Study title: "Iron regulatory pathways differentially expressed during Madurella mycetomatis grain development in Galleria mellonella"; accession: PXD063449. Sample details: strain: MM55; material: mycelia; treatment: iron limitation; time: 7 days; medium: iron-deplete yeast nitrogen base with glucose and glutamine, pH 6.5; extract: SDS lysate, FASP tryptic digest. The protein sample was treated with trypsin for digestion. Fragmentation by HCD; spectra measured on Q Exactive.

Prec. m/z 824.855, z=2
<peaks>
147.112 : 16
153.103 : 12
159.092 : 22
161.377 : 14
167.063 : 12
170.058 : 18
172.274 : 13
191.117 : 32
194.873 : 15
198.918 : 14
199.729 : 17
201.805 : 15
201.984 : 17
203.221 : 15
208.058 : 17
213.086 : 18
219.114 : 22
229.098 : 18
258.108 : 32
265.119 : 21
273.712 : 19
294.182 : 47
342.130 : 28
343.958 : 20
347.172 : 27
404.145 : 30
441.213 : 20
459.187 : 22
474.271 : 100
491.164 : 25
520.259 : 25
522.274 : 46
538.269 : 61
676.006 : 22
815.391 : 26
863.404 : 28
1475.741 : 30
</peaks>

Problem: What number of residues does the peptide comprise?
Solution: Length: 13 residues.

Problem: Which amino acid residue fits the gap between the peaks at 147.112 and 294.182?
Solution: Gap 147.070: phenylalanine (F), residue mass 147.068.

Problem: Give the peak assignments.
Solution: y1 +K 147.112; y2 +F 294.182; y4 +PM 522.274; y7 +PED 863.404; b2 +FA 219.114; b3 +Q 347.172; b4-NH3 459.187; a2 191.117; internal-PED 342.130

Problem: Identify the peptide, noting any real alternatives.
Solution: FAQEYM[Oxidation]PEDPMFK
How sure: confident, 98%
Other contenders: nothing close

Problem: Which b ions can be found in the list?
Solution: b2 and b3.

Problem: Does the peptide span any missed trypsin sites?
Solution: Zero.